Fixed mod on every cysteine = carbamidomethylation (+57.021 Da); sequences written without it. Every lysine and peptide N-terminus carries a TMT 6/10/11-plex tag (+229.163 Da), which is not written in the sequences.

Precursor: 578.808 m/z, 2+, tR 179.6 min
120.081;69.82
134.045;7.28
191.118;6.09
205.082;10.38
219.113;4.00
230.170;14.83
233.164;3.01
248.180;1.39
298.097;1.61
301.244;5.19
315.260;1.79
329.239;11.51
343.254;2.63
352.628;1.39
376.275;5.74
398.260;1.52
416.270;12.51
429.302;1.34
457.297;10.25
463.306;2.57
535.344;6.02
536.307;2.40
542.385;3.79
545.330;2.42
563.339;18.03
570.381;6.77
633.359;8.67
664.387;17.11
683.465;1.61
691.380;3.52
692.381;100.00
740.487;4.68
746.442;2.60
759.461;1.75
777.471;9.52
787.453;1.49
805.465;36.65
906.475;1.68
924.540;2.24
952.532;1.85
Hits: {"VSFELFAD": "high"}
Modifications: only the fixed ones
Elemental formula: C52[13C]4H82N9[15N]O16
Theoretical neutral mass: 1155.6015 Da
Explained intensity: 83%
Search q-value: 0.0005
Protein: Peptidyl-prolyl cis-trans isomerase A (PPIA, P62937)
Organism: Homo sapiens
Cleavage: one end was not made by the enzyme
Order not fixed by the main ion series: none
Assigned peaks: b(4) = 692.381, immonium F = 120.081, b(5) = 805.465, b(3) = 563.339, a(4) = 664.387, cleaved tag = 230.170, b(2) = 416.270, b(1) = 329.239, y(2) = 205.082, a(5) = 777.471, y(1) = 134.045, int. FA-CO = 191.118, a(3) = 535.344, a(1) = 301.244, int. FA = 219.113, b(3)-H2O = 545.330, a(6) = 924.540, b(6) = 952.532, b(2)-H2O = 398.260, b(5)-H2O = 787.453

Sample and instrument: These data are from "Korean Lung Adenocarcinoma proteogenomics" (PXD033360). The specimen is from Homo sapiens. Sample conditions: material: lung tissue; clinical group: never-smoker lung adenocarcinoma without EGFR or ALK alteration; extract: tryptic peptides, high-pH reversed-phase fraction, global proteome; fraction: 21. The enzyme used for digestion was trypsin. The fragmentation method was HCD, and the measurements were made on Q Exactive.